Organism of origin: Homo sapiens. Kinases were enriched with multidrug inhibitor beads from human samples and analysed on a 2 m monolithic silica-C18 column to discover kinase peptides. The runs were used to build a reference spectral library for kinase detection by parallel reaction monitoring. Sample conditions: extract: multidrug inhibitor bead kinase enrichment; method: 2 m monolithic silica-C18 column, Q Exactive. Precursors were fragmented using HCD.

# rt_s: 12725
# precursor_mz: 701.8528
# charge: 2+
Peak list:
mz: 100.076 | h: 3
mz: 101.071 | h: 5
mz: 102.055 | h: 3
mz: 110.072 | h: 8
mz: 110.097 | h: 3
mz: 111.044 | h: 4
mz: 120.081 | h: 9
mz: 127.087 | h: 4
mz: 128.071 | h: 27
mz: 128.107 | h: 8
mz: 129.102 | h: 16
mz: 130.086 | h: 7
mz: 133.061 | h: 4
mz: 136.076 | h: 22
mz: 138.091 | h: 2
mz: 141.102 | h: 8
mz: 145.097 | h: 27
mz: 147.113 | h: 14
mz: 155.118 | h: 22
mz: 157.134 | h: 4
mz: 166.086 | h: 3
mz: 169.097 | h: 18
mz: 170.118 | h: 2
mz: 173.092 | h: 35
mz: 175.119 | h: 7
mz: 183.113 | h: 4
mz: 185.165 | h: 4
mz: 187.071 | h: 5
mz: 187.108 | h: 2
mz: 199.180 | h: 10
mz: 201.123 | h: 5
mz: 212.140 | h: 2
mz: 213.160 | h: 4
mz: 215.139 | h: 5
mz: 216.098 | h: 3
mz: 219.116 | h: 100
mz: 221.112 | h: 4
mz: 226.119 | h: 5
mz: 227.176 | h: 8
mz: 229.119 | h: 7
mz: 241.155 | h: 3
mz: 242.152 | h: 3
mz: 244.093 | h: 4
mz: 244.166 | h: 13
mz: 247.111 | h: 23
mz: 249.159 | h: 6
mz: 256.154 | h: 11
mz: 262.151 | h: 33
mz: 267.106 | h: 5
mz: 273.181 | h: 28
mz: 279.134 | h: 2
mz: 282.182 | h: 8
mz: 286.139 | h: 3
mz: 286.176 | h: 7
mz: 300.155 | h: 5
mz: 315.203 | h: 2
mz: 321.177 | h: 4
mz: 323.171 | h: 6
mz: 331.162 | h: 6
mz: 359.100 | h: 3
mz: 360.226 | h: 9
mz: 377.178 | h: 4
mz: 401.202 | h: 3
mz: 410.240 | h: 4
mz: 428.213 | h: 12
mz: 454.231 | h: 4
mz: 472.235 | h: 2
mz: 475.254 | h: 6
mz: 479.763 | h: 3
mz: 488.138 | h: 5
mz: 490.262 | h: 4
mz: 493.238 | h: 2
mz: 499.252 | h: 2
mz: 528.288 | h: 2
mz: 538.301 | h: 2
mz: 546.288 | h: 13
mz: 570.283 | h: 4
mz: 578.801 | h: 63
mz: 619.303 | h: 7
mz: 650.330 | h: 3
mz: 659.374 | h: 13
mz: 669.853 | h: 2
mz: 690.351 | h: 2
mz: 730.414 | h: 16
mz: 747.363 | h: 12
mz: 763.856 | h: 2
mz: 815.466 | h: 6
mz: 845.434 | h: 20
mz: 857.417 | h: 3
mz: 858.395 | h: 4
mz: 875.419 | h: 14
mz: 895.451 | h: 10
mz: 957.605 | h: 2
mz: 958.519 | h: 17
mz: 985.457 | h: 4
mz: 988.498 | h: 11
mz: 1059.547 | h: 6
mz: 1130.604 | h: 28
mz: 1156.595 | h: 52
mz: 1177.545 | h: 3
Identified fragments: 175.119 (y1), 262.151 (y2), 377.178 (y3), 490.262 (y4), 619.303 (y5), 747.363 (y6), 875.419 (y7), 988.498 (y8), 1059.547 (y9), 1156.595 (y10), 578.801 (y10(2+)), 247.111 (b2), 528.288 (b5), 857.417 (y7-H2O), 858.395 (y7-NH3), 570.283 (y10-NH3(2+)), 183.113 (b2-CH4SO), 219.116 (a2), 669.853 (precursor-CH4SO(2+)), 282.182 (int PAL), 410.240 (int PALQ), 499.252 (int LQQE), 538.301 (int PALQQ), 101.071 (imm. Q), 102.055 (imm. E)
Possible sequences:
- M[+15.9949]VPALQQELDSR: 0.99
PTMs: oxidation on M1
Elemental formula: C58H99N17O21S
Precursor error: -0.8 ppm
Share of listed intensity explained: 38%
Bond coverage: 10 of 11
From protein: Isochorismatase domain-containing protein 2 (ISOC2, Q96AB3)
Observed mass: 1401.691 Da